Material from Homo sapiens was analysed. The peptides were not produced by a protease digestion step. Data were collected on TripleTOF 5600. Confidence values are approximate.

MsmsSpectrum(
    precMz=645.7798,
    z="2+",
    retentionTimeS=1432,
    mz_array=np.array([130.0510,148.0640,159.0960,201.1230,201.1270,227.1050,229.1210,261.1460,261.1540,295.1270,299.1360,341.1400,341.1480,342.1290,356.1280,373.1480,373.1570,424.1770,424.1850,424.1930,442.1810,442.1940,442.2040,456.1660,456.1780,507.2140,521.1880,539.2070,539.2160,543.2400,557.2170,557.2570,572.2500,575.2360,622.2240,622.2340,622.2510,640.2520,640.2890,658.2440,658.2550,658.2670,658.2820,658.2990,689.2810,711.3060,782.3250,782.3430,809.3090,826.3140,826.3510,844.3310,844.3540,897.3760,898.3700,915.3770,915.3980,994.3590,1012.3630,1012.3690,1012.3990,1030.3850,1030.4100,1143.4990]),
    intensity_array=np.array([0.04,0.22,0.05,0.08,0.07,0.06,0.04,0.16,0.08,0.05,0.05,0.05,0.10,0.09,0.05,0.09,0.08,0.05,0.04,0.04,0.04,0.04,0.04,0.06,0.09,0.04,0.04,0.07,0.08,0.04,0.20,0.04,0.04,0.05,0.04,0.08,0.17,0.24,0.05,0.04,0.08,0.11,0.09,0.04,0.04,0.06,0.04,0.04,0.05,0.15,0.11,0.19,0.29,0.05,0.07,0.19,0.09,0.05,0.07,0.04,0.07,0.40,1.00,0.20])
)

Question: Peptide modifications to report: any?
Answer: No reportable modification.

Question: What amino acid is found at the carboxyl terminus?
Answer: E, glutamate.

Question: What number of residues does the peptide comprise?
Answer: 11 residues.

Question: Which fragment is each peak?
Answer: 261.1460 = y2 +IE | 342.1290 = b3 +DPE | 456.1780 = b4 +N | 557.2170 = b5 +T | 658.2670 = b6 +T | 844.3540 = b7 +W | 915.3770 = b8 +A | 1030.4100 = b9 +D | 1143.4990 = b10 +I | 130.0510 = y1-H2O | 539.2070 = b5-H2O | 640.2520 = b6-H2O | 826.3510 = b7-H2O | 897.3760 = b8-H2O | 898.3700 = b8-NH3 | 1012.3990 = b9-H2O | 341.1480 = internal PEN | 373.1480 = internal WAD | 442.1940 = internal PENT | 543.2400 = internal PENTT

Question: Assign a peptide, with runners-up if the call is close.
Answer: {"DPENTTWADIE": "very likely, 95%"}

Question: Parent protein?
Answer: Next to BRCA1 gene 1 protein (NBR1, Q14596), residues 22 to 32.

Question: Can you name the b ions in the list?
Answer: b3, b4, b5, b6, b7, b8, b9 and b10.

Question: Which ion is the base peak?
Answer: The signal at m/z 1030.4100 is annotated b9: the first 9 residues (DPENTTWAD), charge 1+.

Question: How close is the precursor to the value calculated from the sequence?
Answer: The deviation from the calculated m/z of 645.7779 is +3.0 ppm.